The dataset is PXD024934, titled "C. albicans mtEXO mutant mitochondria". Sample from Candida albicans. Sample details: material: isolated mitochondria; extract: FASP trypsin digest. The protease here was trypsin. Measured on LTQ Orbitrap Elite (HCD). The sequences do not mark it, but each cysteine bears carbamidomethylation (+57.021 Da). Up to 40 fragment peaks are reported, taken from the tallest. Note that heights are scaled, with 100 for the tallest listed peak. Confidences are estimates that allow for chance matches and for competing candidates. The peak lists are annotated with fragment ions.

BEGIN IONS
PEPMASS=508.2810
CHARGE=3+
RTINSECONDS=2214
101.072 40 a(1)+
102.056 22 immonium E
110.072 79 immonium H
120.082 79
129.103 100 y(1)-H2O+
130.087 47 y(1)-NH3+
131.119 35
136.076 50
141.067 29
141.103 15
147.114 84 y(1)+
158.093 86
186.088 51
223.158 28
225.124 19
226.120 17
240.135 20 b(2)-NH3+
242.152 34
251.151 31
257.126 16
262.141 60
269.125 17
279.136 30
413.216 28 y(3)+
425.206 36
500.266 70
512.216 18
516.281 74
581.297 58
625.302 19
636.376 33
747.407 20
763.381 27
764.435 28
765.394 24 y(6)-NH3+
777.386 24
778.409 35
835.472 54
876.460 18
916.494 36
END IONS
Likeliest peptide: QKELELQQLHEK
Estimated confidence: 0.60
Competing matches: anything else (0.40)
Observed mass: 1521.821 Da